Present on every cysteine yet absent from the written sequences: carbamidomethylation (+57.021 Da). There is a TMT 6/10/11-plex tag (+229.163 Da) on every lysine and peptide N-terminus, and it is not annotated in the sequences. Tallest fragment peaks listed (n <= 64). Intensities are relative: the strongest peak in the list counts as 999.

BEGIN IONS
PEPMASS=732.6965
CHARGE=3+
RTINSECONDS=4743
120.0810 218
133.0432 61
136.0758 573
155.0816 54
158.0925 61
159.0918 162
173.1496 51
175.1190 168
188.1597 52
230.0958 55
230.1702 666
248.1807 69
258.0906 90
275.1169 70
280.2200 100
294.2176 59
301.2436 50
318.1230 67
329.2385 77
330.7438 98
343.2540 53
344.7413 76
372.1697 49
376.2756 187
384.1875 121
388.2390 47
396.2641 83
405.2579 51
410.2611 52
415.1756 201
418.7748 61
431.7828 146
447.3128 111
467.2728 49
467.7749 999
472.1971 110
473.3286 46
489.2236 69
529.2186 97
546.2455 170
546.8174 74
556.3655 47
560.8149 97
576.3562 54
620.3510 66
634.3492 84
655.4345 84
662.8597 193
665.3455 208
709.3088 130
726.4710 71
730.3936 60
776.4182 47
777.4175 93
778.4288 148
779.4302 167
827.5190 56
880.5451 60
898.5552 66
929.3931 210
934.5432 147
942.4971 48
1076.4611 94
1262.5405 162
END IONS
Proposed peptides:
* KTMDWFGYYGGPCR (prob. 99%)
Modifications: only the fixed ones
Error: -1.0 ppm
Share of listed intensity explained: 64%
Cleavages seen: 11 of 13
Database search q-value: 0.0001
Protein match: 4-hydroxy-2-oxoglutarate aldolase, mitochondrial (Hoga1, Q9DCU9)
Protein positions: 284-297
Order taken from the database: G11-C13
Explained peaks: 467.7749 is b4++ | 230.1702 is cleaved tag | 136.0758 is Imm-Y | 120.0810 is Imm-F | 929.3931 is y8 | 415.1756 is y3-NH3 | 662.8597 is b7++ | 546.2455 is y5 | 175.1190 is y1 | 159.0918 is Imm-W | 1262.5405 is y10 | 934.5432 is b4 | 709.3088 is y6 | 472.1971 is y4-NH3 | 560.8149 is b5++ | 529.2186 is y5-NH3 | 1076.4611 is y9 | 258.0906 is int. PC | 634.3492 is b6++ | 344.7413 is b2++ | 489.2236 is y4 | 318.1230 is y2-NH3 | 133.0432 is Imm-C(cam) | 158.0925 is y1-NH3 | 294.2176 is b1++ | 230.0958 is int. PC-CO | 155.0816 is int. GP | 410.2611 is b3++

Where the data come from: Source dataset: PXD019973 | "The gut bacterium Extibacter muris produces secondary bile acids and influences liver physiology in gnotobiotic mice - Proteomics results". Organism of origin: Mus musculus. Experimental condition: material: liver. Enzymatic digestion was performed using trypsin. Which instrument? Q Exactive HF.